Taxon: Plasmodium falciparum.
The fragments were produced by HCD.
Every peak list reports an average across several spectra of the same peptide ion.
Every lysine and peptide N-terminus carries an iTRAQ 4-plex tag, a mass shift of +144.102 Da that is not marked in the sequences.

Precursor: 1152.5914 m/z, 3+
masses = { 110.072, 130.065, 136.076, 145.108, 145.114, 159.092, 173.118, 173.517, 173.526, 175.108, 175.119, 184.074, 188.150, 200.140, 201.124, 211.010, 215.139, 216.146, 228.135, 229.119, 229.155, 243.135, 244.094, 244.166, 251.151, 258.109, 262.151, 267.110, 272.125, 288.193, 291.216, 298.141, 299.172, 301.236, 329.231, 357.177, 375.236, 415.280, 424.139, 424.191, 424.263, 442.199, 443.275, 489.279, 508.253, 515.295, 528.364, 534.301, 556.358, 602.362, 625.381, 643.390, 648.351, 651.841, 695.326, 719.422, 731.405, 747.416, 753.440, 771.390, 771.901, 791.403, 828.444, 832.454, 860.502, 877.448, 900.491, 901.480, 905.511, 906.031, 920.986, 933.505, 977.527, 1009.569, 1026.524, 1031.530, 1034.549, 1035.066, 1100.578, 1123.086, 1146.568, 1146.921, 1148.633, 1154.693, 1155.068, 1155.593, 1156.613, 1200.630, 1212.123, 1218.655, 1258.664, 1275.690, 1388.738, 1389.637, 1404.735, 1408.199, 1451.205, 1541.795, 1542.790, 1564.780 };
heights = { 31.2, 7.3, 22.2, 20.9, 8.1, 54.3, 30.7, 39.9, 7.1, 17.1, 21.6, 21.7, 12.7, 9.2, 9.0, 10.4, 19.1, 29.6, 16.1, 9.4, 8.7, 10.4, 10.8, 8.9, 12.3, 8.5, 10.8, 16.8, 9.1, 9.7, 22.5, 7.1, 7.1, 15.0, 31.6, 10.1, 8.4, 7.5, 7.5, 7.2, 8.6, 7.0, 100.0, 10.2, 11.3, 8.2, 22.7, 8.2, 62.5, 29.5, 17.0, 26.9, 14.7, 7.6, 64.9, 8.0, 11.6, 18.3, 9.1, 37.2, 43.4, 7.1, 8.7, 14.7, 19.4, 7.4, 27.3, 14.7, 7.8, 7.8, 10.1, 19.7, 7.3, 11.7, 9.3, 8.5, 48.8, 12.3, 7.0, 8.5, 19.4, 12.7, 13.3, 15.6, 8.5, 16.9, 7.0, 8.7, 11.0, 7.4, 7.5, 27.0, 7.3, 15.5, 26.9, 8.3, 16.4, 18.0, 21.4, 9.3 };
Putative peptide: AINLSQEMDNELLWLHEQITTTEINISR, 99%
Mods: only the fixed ones | Elemental formula: C147[13C]3H243N40[15N]O50S | Calculated mass: 3454.7524 Da | Intensity explained: 58% | Cleavages seen: 24 of 27 | Order not fixed by the main ion series: Q6-E7, N10-E11, W14-L15
Ions assigned: y1 (175.12), y2 (262.15), y3 (375.24), y4 (489.28), y5 (602.36), y6 (731.41), y7 (832.45), y8 (933.51), y9 (1034.55), y11 (1275.69), y12 (1404.74), y13 (1541.80), y15(2+) (920.99), y16(2+) (977.53), b1 (216.15), b2 (329.23), b3 (443.28), b4 (556.36), b5 (643.39), b7 (900.49), b8 (1031.53), b9 (1146.57), b11 (1389.64), b16(2+) (1026.52), b18(2+) (1155.07), y11-NH3 (1258.66), b5-H2O (625.38), b6-H2O (753.44), a1 (188.15), a2 (301.24), a3 (415.28), a4 (528.36), prec-NH3(3+) (1146.92), internal IN-CO (200.14), internal LS (201.12), internal IT (215.14), internal IN (228.14), internal EL (243.14), internal NE (244.09), internal LH (251.15), internal QE (258.11), internal HE (267.11), internal NEL (357.18), internal LHEQ (508.25), imm(H) (110.07), imm(W) (159.09), cleaved tag (145.11), b7+i (901.48), y13+i (1542.79)